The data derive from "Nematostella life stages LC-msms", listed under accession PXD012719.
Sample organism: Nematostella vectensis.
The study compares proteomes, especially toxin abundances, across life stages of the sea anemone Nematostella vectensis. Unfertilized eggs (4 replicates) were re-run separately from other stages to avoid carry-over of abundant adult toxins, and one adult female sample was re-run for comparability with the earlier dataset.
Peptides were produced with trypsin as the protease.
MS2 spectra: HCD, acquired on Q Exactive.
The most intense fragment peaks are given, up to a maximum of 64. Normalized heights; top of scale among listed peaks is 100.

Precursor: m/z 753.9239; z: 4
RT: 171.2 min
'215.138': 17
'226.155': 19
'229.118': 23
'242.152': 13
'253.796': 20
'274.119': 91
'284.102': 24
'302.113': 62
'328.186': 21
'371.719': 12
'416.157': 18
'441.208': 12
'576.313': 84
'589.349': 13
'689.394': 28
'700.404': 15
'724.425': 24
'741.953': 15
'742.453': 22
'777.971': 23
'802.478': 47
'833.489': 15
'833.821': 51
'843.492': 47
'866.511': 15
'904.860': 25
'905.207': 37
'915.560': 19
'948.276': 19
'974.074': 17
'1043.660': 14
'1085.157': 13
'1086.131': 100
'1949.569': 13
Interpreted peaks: [(576.31, "y6"), (689.39, "y7 +I"), (802.48, "y8 +L"), (915.56, "y9 +I"), (1043.66, "y10 +K"), (742.45, "y15++"), (777.97, "y16++ +A"), (843.49, "y17++ +M"), (1086.13, "y21++"), (724.43, "y21+++"), (833.49, "y24+++ +DLV"), (866.51, "y25+++ +V"), (302.11, "b2 +DW"), (416.16, "b3 +N"), (284.10, "b2-H2O"), (274.12, "a2"), (226.16, "internal-PK"), (229.12, "internal-DL"), (328.19, "internal-VDL")]
Top hit: DWNVDLVPKFIMAGGNLVKILIGSGVTR, probability 0.90
Modifications: none
Calculated monoisotopic mass: 3011.6630 Da
Share of listed intensity explained: 71%
Cleavages seen: 12 of 27
Taxon: Nematostella vectensis
Measured neutral mass: 3011.666 Da